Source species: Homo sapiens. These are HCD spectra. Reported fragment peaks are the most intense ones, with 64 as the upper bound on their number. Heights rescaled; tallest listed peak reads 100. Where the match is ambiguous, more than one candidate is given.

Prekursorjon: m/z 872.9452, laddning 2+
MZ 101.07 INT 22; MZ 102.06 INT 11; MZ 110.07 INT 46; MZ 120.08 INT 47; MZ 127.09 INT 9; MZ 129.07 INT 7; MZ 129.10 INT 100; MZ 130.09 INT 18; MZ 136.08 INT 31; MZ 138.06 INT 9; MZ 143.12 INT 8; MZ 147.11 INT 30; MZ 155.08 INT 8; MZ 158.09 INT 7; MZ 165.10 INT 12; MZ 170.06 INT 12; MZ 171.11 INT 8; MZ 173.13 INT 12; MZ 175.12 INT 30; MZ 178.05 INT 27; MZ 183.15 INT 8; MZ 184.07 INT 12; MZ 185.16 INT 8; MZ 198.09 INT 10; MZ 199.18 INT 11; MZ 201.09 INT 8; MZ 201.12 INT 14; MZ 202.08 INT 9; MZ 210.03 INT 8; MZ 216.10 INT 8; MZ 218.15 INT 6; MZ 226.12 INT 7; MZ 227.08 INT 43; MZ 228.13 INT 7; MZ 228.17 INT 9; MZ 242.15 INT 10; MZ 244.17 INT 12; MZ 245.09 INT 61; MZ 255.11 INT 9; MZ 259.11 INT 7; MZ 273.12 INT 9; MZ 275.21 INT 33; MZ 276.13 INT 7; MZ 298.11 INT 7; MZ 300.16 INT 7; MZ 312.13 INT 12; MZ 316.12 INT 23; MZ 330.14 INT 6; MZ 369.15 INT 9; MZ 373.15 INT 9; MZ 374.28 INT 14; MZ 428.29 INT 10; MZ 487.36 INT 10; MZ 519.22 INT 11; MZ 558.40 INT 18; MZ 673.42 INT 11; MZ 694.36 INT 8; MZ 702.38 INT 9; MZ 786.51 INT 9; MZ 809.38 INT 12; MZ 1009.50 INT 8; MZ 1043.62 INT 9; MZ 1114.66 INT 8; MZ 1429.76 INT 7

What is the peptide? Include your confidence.
[+43.0058]-GSGAGGGGSAEQLDALVKK
Confidence: confident, 99%

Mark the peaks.
imm. Q = 101.07; imm. E = 102.06; y1-H2O+ = 129.10; y1-NH3+ = 130.09; y1+ = 147.11; b2-H2O+ = 170.06; int. GGS-H2O = 184.07; int. SGA-H2O = 198.09; int. GGS = 202.08; int. SGA = 216.10; b3-H2O+ = 227.08; b3+ = 245.09; int. SGAG = 273.12; y2+ = 275.21; b4-H2O+ = 298.11; int. LDA = 300.16; b4+ = 316.12; b5+ = 373.15; y3+ = 374.28; y4+ = 487.36; y5+ = 558.40; y6+ = 673.42; y7+ = 786.51; y9+ = 1043.62; y10+ = 1114.66; y15+ = 1429.76